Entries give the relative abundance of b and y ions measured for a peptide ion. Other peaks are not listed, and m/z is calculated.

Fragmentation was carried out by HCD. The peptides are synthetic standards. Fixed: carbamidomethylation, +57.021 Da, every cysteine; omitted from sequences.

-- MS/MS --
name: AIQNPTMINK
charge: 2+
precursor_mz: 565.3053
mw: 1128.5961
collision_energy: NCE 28
(147.1128 7) y(1)
(185.1284 40) b(2)
(261.1557 5) y(2)
(473.2448 100) y(8)(2+)
(529.7868 7) y(9)(2+)
(869.4550 2) b(8)
(945.4822 72) y(8)
(983.4979 2) b(9)

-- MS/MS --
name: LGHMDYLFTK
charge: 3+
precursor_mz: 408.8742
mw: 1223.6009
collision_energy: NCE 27
(147.1128 87) y(1)
(198.1181 6) y(3)(2+)
(248.1605 59) y(2)
(254.6601 6) y(4)(2+)
(277.6232 13) b(5)(2+)
(308.1717 16) b(3)
(359.1549 3) b(6)(2+)
(395.2289 100) y(3)
(508.3130 28) y(4)
(527.7549 8) y(8)(2+)
(539.7549 3) b(9)(2+)
(554.2391 32) b(5)
(556.2657 54) y(9)(2+)
(717.3025 71) b(6)
(786.4033 12) y(6)
(830.3865 7) b(7)
(917.4437 25) y(7)

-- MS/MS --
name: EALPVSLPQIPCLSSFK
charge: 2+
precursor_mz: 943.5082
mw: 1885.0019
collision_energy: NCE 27
(147.1128 1) y(1)
(201.0870 13) b(2)
(314.1711 6) b(3)
(411.2238 3) b(4)
(468.2453 4) y(4)
(510.2922 4) b(5)
(581.3293 1) y(5)
(588.8077 6) y(10)(2+)
(597.3243 14) b(6)
(645.3497 2) y(11)(2+)
(688.8658 1) y(12)(2+)
(710.4083 12) b(7)
(738.4000 1) y(13)(2+)
(741.3600 1) y(6)
(786.9263 43) y(14)(2+)
(807.4611 1) b(8)
(838.4128 41) y(7)
(843.4684 5) y(15)(2+)
(935.5197 1) b(9)
(951.4968 4) y(8)
(1048.6038 2) b(10)
(1079.5554 2) y(9)
(1176.6082 100) y(10)
(1289.6923 8) y(11)
(1376.7242 15) y(12)
(1475.7926 2) y(13)
(1572.8455 8) y(14)

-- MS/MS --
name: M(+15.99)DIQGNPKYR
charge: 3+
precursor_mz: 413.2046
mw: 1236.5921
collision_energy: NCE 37
(175.1190 45) y(1)
(263.0696 11) b(2)
(282.1686 59) y(4)(2+)
(338.1823 76) y(2)
(339.1901 14) y(5)(2+)
(367.7008 8) y(6)(2+)
(376.1537 7) b(3)
(431.7301 4) y(7)(2+)
(466.2773 44) y(3)
(563.3300 100) y(4)
(677.3729 13) y(5)
(734.3944 45) y(6)
(862.4530 14) y(7)

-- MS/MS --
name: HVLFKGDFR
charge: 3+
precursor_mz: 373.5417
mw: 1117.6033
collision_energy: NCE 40
(175.1190 49) y(1)
(237.1346 32) b(2)
(322.1874 100) y(2)
(350.2187 10) b(3)
(437.2143 3) y(3)
(494.2358 19) y(4)
(622.3307 9) y(5)
(769.3992 4) y(6)

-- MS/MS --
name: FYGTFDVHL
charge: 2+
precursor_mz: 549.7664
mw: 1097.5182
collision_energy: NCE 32
(132.1019 5) y(1)
(269.1608 100) y(2)
(311.1390 16) b(2)
(368.1605 4) b(3)
(368.2292 21) y(3)
(483.2562 10) y(4)
(630.3246 14) y(5)
(731.3723 8) y(6)
(788.3937 74) y(7)
(951.4570 20) y(8)

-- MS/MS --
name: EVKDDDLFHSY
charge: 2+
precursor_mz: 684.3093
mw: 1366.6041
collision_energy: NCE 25
(182.0812 7) y(1)
(229.1183 7) b(2)
(269.1132 26) y(2)
(357.2133 3) b(3)
(406.1721 50) y(3)
(472.2402 6) b(4)
(550.2563 33) b(9)(2+)
(553.2405 16) y(4)
(570.2538 100) y(9)(2+)
(587.2672 9) b(5)
(593.7724 35) b(10)(2+)
(619.7880 40) y(10)(2+)
(702.2941 10) b(6)
(781.3515 12) y(6)
(815.3781 3) b(7)
(896.3785 18) y(7)
(962.4465 19) b(8)
(1011.4054 53) y(8)
(1099.5055 7) b(9)
(1139.5004 30) y(9)

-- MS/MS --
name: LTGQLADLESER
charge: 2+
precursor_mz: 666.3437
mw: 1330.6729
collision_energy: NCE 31
(175.1190 26) y(1)
(215.1390 46) b(2)
(391.1936 21) y(3)
(400.2191 28) b(4)
(513.3031 6) b(5)
(520.2361 18) y(4)
(530.7671 5) y(9)(2+)
(559.2778 6) y(10)(2+)
(609.8017 7) y(11)(2+)
(633.3203 27) y(5)
(748.3472 50) y(6)
(819.3843 100) y(7)
(932.4683 63) y(8)
(941.4938 10) b(9)
(1060.5270 7) y(9)
(1117.5483 50) y(10)
(1218.5961 6) y(11)

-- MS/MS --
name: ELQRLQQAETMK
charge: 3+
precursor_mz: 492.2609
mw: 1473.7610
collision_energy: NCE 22
(147.1128 10) y(1)
(243.1339 11) b(2)
(290.1440 3) y(5)(2+)
(320.6925 2) b(5)(2+)
(354.1733 15) y(6)(2+)
(379.2010 9) y(3)
(384.7218 2) b(6)(2+)
(448.7511 3) b(7)(2+)
(474.7446 9) y(8)(2+)
(508.2436 30) y(4)
(552.7952 95) y(9)(2+)
(579.2807 74) y(5)
(616.8244 99) y(10)(2+)
(673.3665 6) y(11)(2+)
(707.3392 100) y(6)
(835.3978 29) y(7)
(948.4819 5) y(8)

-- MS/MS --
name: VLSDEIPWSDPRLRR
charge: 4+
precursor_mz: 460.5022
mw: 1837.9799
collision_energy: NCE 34
(175.1190 27) y(1)
(213.1598 9) b(2)
(233.1575 3) y(5)(3+)
(300.1918 1) b(3)
(331.2201 1) y(2)
(349.2326 100) y(5)(2+)
(394.8879 2) y(9)(3+)
(415.2187 3) b(4)
(444.3041 1) y(3)
(450.2621 3) y(7)(2+)
(543.3018 9) y(8)(2+)
(544.2613 4) b(5)
(591.8282 64) y(9)(2+)
(648.3702 3) y(10)(2+)
(657.3454 1) b(6)
(697.4580 2) y(5)
(712.8915 3) y(11)(2+)
(770.4050 1) y(12)(2+)
(813.9210 1) y(13)(2+)

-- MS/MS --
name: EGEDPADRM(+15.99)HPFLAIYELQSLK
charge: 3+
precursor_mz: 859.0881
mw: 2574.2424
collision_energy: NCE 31
(147.1128 57) y(1)
(187.0713 12) b(2)
(260.1969 32) y(2)
(347.2289 50) y(3)
(431.1409 14) b(4)
(475.2875 23) y(4)
(577.7302 36) b(10)(2+)
(588.3715 40) y(5)
(699.7908 39) b(12)(2+)
(711.4056 19) y(12)(2+)
(714.2577 13) b(7)
(717.4141 28) y(6)
(756.3328 37) b(13)(2+)
(791.8514 59) b(14)(2+)
(848.3934 44) b(15)(2+)
(880.4775 94) y(7)
(929.9250 14) b(16)(2+)
(931.5033 12) y(15)(2+)
(993.5615 64) y(8)
(994.4464 29) b(17)(2+)
(1017.3942 8) b(9)
(1050.9884 9) b(18)(2+)
(1064.5986 100) y(9)
(1073.0616 34) y(18)(2+)
(1130.5752 7) y(19)(2+)
(1154.4531 59) b(10)
(1177.6827 67) y(10)
(1421.8038 28) y(12)

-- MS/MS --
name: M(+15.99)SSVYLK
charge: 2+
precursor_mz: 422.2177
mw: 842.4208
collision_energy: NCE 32
(147.1128 91) y(1)
(235.0747 22) b(2)
(260.1969 67) y(2)
(261.6679 5) y(4)(2+)
(322.1067 3) b(3)
(421.1751 4) b(4)
(423.2602 100) y(3)
(522.3286 36) y(4)
(584.2385 1) b(5)
(609.3607 41) y(5)
(696.3926 31) y(6)